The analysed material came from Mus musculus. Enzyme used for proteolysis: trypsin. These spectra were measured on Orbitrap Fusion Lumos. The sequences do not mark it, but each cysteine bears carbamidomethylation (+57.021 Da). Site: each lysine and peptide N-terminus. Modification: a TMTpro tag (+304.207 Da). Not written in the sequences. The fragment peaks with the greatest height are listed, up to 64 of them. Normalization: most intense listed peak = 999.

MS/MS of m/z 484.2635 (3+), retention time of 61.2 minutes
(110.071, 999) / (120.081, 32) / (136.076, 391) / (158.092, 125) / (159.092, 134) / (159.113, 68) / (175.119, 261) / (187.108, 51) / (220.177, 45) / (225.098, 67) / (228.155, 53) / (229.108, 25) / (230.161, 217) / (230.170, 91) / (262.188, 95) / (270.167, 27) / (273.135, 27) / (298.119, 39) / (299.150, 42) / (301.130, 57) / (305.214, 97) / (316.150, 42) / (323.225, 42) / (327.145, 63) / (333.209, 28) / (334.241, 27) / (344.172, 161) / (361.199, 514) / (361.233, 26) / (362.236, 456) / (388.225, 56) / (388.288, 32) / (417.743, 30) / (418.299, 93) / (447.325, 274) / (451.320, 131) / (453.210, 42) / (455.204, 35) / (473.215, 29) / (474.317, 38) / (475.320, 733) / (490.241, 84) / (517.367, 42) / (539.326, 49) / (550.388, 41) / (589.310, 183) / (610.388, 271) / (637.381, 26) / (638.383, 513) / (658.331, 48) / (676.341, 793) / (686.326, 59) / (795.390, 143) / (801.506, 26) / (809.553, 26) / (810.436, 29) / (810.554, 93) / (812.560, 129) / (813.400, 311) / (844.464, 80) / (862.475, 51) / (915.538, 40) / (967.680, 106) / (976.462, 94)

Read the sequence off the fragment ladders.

At charge 3+, a precursor m/z of 484.2635 gives a neutral mass of 1449.769 Da.

Beginning at water plus a proton (19.018), read the y ions from the C-terminus:
y1 175.119: +156.101 = R
y2 361.199: +186.080 = W
y3 490.241: +129.042 = E
y4 589.310: +99.069 = V
y5 676.341: +87.031 = S
y6 813.400: +137.059 = H
y7 976.462: +163.062 = Y
From the end of the y ladder to the whole peptide (MH+): 474.31 = perhaps A + V, or G + L/I, after taking off the terminal +304.21 (order unknown)

b ions: N-terminus first, starting mass one proton (1.007):
b1 362.236: +361.229 = G with the terminal +304.21
b2 475.320: +113.084 = L/I
b3 638.383: +163.063 = Y
b5 862.475: +224.092 = perhaps H + S (order unknown)

Assigned peptide GLYHSVEWR, theoretical mass 1449.769 Da. The steps do not tell L from I, so the letters chosen there are not shown by the ladders.

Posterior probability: 99%
Peak assignments: 175.119 -> y1 +R; 361.199 -> y2 +W; 490.241 -> y3 +E; 589.310 -> y4 +V; 676.341 -> y5 +S; 813.400 -> y6 +H; 976.462 -> y7 +Y; 362.236 -> b1 +G; 475.320 -> b2 +L; 638.383 -> b3 +Y; 388.225 -> b4++ +H; 862.475 -> b5 +S; 158.092 -> y1-NH3; 344.172 -> y2-NH3; 473.215 -> y3-NH3; 658.331 -> y5-H2O; 795.390 -> y6-H2O; 844.464 -> b5-H2O; 334.241 -> a1; 447.325 -> a2; 610.388 -> a3; 159.113 -> int. SV-CO; 187.108 -> int. SV; 225.098 -> int. HS; 273.135 -> int. YH-CO; 301.130 -> int. YH; 316.150 -> int. SVE; 453.210 -> int. HSVE; 110.071 -> H immonium; 136.076 -> Y immonium; 159.092 -> W immonium; 305.214 -> cleaved tag